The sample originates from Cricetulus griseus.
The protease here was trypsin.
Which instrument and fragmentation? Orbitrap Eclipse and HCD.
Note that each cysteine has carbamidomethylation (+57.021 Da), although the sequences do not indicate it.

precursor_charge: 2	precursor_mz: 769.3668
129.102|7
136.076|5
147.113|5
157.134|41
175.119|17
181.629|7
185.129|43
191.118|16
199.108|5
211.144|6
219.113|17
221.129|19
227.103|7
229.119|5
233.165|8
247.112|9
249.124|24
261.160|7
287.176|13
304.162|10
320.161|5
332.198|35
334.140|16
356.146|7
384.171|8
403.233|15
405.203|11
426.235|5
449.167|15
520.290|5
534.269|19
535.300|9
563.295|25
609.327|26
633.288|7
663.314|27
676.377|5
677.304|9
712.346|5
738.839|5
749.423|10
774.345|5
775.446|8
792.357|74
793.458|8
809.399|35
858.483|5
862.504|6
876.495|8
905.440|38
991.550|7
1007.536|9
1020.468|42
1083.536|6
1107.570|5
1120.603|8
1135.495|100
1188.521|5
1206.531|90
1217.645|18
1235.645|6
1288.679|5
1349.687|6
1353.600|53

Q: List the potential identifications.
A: ALFADDIEEMVER
Est. probability: 0.99

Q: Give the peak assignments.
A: {"y1": 175.119, "y2": 304.162, "y4": 534.269, "y5": 663.314, "y6": 792.357, "y7": 905.440, "y8": 1020.468, "y10": 1206.531, "y11": 1353.600, "y11++": 677.304, "b2": 185.129, "b3": 332.198, "b4": 403.233, "b6": 633.288, "b10": 1135.495, "y6-H2O": 774.345, "y10-H2O": 1188.521, "a2": 157.134, "FA-CO internal": 191.118, "FA internal": 219.113, "DI internal": 229.119, "LF-CO internal": 233.165, "LF internal": 261.160, "FAD internal": 334.140, "FADD internal": 449.167}
Probable co-eluting peptide: TFAPEEISAMVLTK/2 at m/z 768.90, with y1 147.113, b2 249.124, b3 320.161, y7 749.423, y8 862.504, y9 991.550, y11 1217.645, y12 1288.679